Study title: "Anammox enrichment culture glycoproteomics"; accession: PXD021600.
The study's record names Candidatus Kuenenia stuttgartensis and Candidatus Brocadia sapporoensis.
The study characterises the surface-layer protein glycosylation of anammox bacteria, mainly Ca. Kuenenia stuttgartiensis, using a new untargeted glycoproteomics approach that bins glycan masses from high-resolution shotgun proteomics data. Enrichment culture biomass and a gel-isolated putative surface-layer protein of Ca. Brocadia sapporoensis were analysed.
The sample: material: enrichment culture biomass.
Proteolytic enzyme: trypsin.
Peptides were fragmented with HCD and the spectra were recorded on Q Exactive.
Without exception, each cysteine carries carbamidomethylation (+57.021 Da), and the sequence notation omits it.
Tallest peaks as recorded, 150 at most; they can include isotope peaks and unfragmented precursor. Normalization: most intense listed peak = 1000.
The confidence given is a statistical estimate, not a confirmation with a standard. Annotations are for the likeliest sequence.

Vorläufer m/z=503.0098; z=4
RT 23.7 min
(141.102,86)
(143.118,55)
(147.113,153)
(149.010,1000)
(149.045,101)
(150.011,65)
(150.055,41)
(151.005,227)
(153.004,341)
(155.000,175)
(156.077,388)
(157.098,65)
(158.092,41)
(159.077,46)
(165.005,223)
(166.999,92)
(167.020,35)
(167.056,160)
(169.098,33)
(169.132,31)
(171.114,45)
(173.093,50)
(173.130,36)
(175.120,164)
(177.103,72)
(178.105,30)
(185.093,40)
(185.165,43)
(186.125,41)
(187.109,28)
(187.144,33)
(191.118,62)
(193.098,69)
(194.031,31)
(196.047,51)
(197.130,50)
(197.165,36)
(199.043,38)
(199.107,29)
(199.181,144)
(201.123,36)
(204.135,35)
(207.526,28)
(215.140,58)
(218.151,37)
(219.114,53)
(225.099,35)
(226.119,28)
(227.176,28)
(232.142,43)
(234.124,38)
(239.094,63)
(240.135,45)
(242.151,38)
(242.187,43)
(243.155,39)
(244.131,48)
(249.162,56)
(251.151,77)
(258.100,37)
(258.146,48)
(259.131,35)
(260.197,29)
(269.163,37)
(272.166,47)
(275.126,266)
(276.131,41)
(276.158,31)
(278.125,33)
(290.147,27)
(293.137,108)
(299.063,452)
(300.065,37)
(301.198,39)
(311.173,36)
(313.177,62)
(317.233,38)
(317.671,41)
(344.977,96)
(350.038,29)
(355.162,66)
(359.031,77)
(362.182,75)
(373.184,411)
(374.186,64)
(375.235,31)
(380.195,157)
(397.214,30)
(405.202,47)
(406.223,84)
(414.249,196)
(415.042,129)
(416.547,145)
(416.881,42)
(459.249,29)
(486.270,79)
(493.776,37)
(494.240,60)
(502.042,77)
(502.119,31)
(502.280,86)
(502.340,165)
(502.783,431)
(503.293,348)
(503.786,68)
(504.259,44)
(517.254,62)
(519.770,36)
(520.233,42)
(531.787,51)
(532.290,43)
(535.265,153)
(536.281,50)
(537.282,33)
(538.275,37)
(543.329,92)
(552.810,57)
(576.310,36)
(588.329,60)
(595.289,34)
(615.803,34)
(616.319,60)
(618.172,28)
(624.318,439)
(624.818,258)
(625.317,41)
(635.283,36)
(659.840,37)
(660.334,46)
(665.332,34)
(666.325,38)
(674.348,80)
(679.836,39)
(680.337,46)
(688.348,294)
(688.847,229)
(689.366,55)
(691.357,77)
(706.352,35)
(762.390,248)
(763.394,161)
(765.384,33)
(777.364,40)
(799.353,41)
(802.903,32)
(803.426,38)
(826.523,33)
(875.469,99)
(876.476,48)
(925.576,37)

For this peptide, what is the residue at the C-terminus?
H (histidine).

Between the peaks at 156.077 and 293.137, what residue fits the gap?
Difference 137.060, in line with histidine (H) (residue mass 137.059).

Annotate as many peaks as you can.
- 156.077: y1 +H
- 293.137: y2 +H
- 406.223: y3 +I
- 535.265: y4 +E
- 317.671: y5^2 +V
- 691.357: y6 +G
- 762.390: y7 +A
- 373.184: b3 +RTD
- 486.270: b4 +I
- 624.318: b11^2
- 416.547: b11^3
- 659.840: b12^2 +A
- 688.348: b13^2 +G
- 275.126: y2-18
- 517.254: y4-18
- 259.131: y4-18^2
- 616.319: y5-18
- 615.803: b11-17^2
- 679.836: b13-17^2
- 362.182: internal EIH-18
- 380.195: internal EIH
- 276.131: y2-18 iso1
- 374.186: b3 iso1
- 416.881: b11^3 iso1
- 624.818: b11^2 iso1
- 625.317: b11^2 iso2
- 680.337: b13-17^2 iso1
- 688.847: b13^2 iso1
- 763.394: y7 iso1

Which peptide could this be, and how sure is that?
RTDIPHRANADAGVEIHH
Probability correct: 0.99